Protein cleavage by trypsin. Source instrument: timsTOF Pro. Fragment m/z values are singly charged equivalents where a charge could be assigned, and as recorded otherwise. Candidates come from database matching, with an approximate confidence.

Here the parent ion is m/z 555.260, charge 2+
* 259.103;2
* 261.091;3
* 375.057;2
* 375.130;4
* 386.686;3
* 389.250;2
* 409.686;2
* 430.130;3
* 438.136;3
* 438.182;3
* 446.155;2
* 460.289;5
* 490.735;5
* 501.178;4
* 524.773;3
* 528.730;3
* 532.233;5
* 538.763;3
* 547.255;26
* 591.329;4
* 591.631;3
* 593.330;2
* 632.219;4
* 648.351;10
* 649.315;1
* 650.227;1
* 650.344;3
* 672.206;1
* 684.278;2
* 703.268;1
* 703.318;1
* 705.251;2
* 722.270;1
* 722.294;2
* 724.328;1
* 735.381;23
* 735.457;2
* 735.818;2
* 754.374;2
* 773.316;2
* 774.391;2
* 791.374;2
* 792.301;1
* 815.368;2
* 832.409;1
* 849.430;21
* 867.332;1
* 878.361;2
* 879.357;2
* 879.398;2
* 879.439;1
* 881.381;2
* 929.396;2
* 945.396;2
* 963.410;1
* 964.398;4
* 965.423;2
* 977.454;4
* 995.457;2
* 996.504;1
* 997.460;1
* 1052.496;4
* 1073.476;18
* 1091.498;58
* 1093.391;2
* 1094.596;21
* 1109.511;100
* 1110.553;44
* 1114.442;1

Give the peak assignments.
b2 at 261.091; b3 at 375.130; y2 at 389.250; y3 at 460.289; y8++ at 490.735; b5-H2O at 501.178; y4 at 591.329; b6-H2O at 632.219; y5 at 648.351; b6 at 650.227; y6 at 735.381; y7-NH3 at 832.409; y7 at 849.430; b8-H2O at 945.396; b8 at 963.410; precursor at 1109.511

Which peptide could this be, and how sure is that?
EMNSGMAK[GG]K
Confidence: high, 90%

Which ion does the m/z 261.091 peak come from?
Peak at m/z 261.091, assigned b2: the first 2 residues (EM), charge 1+.